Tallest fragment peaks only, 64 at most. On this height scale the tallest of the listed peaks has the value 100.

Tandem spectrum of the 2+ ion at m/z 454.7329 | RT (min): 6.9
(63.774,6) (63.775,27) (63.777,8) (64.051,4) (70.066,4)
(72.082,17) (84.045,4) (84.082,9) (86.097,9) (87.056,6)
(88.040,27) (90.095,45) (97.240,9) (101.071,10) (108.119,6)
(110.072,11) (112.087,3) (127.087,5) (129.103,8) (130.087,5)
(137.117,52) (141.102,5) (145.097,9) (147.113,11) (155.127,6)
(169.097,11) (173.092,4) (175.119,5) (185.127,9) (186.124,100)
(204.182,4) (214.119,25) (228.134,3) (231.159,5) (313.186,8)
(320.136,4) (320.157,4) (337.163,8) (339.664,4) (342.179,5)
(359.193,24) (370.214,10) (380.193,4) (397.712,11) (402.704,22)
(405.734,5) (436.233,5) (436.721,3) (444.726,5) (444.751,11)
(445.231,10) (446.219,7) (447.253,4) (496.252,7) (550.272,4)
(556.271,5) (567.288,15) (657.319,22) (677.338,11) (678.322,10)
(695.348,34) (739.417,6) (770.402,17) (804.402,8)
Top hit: NVQAHPDK [99%]
Elemental formula: C38H61N13O13; Theoretical neutral mass: 907.4512 Da; Share of listed intensity explained: 50%; Bond coverage: 6 of 7; Taxon: Drosophila melanogaster; Observed mass: 907.451 Da; Order not shown by the fragments: P6-D7
Peak annotations:
m/z 147.113: y1+
m/z 359.193: y3+
m/z 496.252: y4+
m/z 567.288: y5+
m/z 695.348: y6+
m/z 397.712: y7++
m/z 214.119: b2+
m/z 342.179: b3+
m/z 550.272: b5+
m/z 129.103: y1-H2O+
m/z 130.087: y1-NH3+
m/z 677.338: y6-H2O+
m/z 678.322: y6-NH3+
m/z 339.664: y6-NH3++
m/z 87.056: a1+
m/z 186.124: a2+
m/z 446.219: precursor-NH3++
m/z 228.134: internal-VQ
m/z 337.163: internal-QAH
m/z 436.233: internal-VQAH
m/z 70.066: imm. P
m/z 72.082: imm. V
m/z 84.045: imm. Q-NH3
m/z 84.082: imm. K-NH3
m/z 88.040: imm. D
m/z 101.071: imm. Q
m/z 110.072: imm. H

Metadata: The sample was taken from Drosophila melanogaster. Recorded for this sample: strain: S2R+; material: cells; silac mix: Hakai knockdown (heavy) vs lacZ control knockdown (light), forward. Proteolytic enzyme: trypsin. For these measurements the instrument was Q Exactive Plus and fragmentation was done by HCD.